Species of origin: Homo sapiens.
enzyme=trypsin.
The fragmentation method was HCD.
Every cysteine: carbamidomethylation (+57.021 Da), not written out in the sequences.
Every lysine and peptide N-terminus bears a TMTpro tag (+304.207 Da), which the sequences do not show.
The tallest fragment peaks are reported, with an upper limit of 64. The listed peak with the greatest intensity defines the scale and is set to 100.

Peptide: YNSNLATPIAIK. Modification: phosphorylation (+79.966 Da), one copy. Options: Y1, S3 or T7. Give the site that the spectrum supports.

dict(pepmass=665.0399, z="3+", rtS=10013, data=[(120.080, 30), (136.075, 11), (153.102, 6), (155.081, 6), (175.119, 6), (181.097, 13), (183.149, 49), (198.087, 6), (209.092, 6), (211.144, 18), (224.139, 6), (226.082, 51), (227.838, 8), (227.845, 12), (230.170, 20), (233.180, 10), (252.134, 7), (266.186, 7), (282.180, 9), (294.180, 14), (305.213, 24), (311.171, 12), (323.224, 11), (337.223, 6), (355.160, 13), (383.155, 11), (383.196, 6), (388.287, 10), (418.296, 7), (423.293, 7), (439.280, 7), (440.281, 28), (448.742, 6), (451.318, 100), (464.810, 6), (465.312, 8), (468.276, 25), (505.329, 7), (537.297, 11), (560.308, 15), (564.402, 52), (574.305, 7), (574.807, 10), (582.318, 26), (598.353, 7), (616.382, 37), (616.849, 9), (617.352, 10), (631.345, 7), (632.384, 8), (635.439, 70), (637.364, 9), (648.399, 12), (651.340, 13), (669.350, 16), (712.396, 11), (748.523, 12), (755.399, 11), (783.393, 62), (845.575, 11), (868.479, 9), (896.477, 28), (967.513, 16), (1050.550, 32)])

The assignment to T7 agrees with b3 at 669.350, b4 at 783.393 and b5 at 896.477, while the assignment to S3 does not. The ion evidence from b2 at 582.318, b4 at 783.393 and b5 at 896.477 matches a modified T7 and not a modification on Y1. T7 is the modified position, so the peptide reads YNSNLAT(ph)PIAIK.

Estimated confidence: near certain, 99%
Ions assigned: y1 +K at 451.32, y2 +I at 564.40, y3 +A at 635.44, y4 +I at 748.52, y5 +P at 845.58, y5 2+ at 423.29, b1 +Y at 468.28, b2 +N at 582.32, b3 +S at 669.35, b4 +N at 783.39, b5 +L at 896.48, b6 +A at 967.51, y6-H3PO4 2+ at 464.81, b3-H2O at 651.34, b7-H3PO4 at 1050.55, a1 at 440.28, a4 at 755.40, a5 at 868.48, prec-H3PO4 3+ at 632.38, internal-PI-CO at 183.15, internal-PI at 211.14, internal-PIA at 282.18, immonium Y at 136.08, whole tag at 305.21